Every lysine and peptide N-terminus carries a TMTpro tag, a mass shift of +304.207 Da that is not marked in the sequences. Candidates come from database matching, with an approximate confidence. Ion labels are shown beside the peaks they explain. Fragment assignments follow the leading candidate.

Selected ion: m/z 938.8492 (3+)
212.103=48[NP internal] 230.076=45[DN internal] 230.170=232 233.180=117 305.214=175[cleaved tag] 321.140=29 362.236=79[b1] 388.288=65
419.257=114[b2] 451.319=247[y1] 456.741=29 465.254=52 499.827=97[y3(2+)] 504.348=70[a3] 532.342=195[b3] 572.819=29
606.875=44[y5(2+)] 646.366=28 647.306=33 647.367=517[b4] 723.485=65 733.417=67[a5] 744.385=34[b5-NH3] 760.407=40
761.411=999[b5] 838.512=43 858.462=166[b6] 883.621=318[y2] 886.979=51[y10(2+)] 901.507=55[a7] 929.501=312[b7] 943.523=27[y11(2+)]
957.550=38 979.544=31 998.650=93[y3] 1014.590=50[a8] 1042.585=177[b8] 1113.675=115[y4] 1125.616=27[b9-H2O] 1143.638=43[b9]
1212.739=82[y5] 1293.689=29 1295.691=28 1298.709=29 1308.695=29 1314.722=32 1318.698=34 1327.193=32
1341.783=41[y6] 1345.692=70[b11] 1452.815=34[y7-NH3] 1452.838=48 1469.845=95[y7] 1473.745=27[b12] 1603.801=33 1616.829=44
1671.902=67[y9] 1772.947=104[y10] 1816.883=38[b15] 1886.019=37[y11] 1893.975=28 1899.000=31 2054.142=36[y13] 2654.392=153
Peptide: GGIDNPAITSDQEVDDKK (0.99)
Modified residues: only the fixed ones; Calculated monoisotopic mass: 2813.5229 Da; Intensity explained: 78%; Bond coverage: 16 of 17; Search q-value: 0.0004; Protein: Rho GTPase-activating protein 5 (Arhgap5, P97393); Location: 1210-1227; Species: Mus musculus; Residues the ladder does not order: S10-D11

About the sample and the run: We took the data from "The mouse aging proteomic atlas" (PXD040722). The sample comes from Mus musculus. Sample details: strain: C57BL/6J; genotype: wild type; mixed in run: ages 6, 15, 24 and 30 months. enzyme=trypsin. Mass spectrometer used: Orbitrap Fusion Lumos.